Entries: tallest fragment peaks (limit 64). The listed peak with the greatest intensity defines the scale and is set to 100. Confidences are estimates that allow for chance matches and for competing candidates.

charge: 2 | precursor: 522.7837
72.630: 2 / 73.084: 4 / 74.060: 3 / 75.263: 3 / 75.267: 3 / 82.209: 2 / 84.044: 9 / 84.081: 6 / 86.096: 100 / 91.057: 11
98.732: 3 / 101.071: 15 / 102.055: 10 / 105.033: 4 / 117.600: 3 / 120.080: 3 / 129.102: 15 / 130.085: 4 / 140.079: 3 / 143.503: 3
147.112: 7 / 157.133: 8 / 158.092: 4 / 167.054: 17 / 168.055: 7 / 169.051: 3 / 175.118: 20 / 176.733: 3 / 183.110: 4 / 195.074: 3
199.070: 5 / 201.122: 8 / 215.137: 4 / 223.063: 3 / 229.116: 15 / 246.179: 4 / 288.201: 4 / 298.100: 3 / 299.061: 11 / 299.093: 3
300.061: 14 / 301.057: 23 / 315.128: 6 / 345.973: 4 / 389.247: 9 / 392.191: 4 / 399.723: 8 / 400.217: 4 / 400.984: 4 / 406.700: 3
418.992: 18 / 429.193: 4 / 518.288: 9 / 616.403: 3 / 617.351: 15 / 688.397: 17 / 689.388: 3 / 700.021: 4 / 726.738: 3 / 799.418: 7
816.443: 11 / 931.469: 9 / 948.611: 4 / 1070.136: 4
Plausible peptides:
#1 IDQAVETLR - 99%
Calculated monoisotopic mass: 1043.5611 Da | Backbone bonds with an ion: 8 of 8 | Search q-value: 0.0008 | From protein: Nuclear transport factor 2 family protein (NITMOv2_4187, A0A0K2GIX1) | Location: 45-53 | Taxon: Nitrospira moscoviensis | Order not shown by the fragments: none
Peaks accounted for: y1 = 175.118, y2 = 288.201, y3 = 389.247, y4 = 518.288, y5 = 617.351, y6 = 688.397, y7 = 816.443, y8 = 931.469, b2 = 229.116, y1-NH3 = 158.092, y7-NH3 = 799.418, y7-H2O++ = 399.723, y7-NH3++ = 400.217, a2 = 201.122, int(TL) = 215.137, int(DQA) = 315.128, immonium T = 74.060, immonium E-H2O = 84.044, immonium L/I = 86.096, immonium Q = 101.071, immonium E = 102.055

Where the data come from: Material from Nitrospira moscoviensis was analysed. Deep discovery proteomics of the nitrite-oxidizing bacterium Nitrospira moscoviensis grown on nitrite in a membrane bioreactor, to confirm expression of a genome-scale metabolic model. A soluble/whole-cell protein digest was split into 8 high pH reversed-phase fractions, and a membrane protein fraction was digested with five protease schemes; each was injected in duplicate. For digestion, trypsin was used. These spectra were measured on Q Exactive.